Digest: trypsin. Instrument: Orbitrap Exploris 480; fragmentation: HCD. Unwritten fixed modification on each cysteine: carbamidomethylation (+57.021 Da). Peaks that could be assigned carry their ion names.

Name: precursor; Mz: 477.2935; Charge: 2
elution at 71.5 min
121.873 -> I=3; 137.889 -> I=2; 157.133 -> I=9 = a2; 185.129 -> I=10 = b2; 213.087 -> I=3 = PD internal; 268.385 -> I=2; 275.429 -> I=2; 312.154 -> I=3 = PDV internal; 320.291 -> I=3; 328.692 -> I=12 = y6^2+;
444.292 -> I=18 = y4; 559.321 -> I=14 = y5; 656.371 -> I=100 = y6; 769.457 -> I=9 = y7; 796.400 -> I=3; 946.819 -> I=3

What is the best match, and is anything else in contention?
ALIPDVLGR
How sure: 99%